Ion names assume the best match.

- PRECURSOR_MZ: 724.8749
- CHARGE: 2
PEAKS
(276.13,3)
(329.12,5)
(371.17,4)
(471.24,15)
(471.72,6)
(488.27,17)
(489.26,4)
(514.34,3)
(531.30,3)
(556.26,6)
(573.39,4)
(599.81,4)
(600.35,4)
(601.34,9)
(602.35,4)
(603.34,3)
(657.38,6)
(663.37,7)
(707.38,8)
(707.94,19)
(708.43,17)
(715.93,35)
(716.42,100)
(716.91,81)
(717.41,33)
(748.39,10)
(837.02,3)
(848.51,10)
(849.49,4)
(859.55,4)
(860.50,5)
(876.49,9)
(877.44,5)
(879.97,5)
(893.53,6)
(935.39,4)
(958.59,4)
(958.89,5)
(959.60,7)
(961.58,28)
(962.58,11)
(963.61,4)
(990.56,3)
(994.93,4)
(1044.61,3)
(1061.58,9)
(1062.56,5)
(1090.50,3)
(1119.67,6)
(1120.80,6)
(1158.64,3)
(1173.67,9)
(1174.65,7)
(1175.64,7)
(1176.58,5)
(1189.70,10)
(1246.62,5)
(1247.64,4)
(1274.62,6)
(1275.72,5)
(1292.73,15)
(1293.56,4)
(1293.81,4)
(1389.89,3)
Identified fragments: y7 at 848.51, y8 +L at 961.58, y10 +VE at 1189.70, y11 +C at 1292.73, b4 at 488.27, b5 +L at 601.34, b6 +F at 748.39, b7 +Q at 876.49, b8 +N at 990.56, b9 +A at 1061.58, b10 +N at 1175.64, y3-NH3 at 371.17, y5-NH3 at 556.26, b4-NH3 at 471.24, b7-NH3 at 859.55, b9-NH3 at 1044.61, b10-NH3 at 1158.64, precursor-H2O++ at 715.93, b4 iso1 at 489.26, b5 iso1 at 602.35, y7 iso1 at 849.49, b7 iso1 at 877.44, y8 iso1 at 962.58, b9 iso1 at 1062.56, b10 iso1 at 1176.58, y11 iso1 at 1293.56
Putative IDs:
1. RCVELFQNANVR, probability 99%
PTMs: none; Calculated mass: 1447.7354 Da; Error: -0.1 ppm; Share of listed intensity explained: 37%; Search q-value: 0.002; From protein: Uncharacterized protein (BAE27_01000, A0A1E7YRZ1); Residues: 9-20; Organism: Acidithiobacillus caldus; Stretches of unproven order: V3-E4, V11-R12

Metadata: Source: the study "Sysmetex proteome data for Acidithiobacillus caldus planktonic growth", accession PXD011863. Taxon: Acidithiobacillus caldus. Part of a biomining project studying planktonic and mineral-attached (biofilm) cells of acidophilic bacteria during chalcopyrite bioleaching, alone or in combinations and inoculation orders. This dataset holds proteomes of planktonic Acidithiobacillus caldus cells. The peptides result from digestion with trypsin. The instrument used was LTQ Orbitrap Elite. Fragment masses are of low resolution, good to about 0.5 m/z.